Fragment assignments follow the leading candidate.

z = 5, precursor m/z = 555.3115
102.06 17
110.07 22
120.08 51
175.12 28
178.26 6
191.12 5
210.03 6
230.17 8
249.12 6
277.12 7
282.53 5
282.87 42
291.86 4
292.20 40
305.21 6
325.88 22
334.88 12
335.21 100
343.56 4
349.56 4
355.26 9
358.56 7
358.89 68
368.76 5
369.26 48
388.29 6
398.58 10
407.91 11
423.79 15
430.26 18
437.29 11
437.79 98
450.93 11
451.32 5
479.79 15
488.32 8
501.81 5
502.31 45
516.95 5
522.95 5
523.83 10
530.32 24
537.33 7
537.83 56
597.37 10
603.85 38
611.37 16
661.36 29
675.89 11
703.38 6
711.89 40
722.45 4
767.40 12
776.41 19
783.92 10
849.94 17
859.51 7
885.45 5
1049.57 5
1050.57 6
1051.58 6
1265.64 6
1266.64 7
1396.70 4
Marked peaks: 175.12 y1 | 722.45 y3 | 859.51 y4 | 430.26 y4^2 | 479.79 y5^2 | 530.32 y6^2 | 603.85 y7^2 | 661.36 y8^2 | 711.89 y9^2 | 776.41 y10^2 | 849.94 y11^2 | 369.26 b1^2 | 437.79 b2^2 | 292.20 b2^3 | 502.31 b3^2 | 335.21 b3^3 | 537.83 b4^2 | 358.89 b4^3 | 611.37 b5^2 | 407.91 b5^3 | 675.89 b6^2 | 450.93 b6^3 | 783.92 b8^2 | 522.95 b8^3 | 767.40 y10-H2O^2 | 249.12 internal-FT | 277.12 internal-FE | 102.06 immonium E | 110.07 immonium H | 120.08 immonium F | 305.21 intact tag
What it could be:
1) [+304.2071]-K[+304.2071]HEAFETDFTVHK[+304.2071]DR, 99%
Modifications: a TMTpro tag on the N-terminus, a TMTpro tag on K1 and a TMTpro tag on K13
Formula: C106[13C]21H197N27[15N]6O35
Theoretical neutral mass: 2771.5176 Da
Mass error: +1.2 ppm
Matched intensity: 76%
Cleavages seen: 13 of 14
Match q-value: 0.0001
Taxon: Mus musculus
Neutral mass: 2771.521 Da

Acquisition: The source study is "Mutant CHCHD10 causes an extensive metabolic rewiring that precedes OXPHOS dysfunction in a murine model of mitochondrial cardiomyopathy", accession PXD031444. Taxonomy: Mus musculus. Experimental condition: material: heart. Digestion: trypsin. How were the spectra acquired? On Orbitrap Fusion Lumos, using HCD.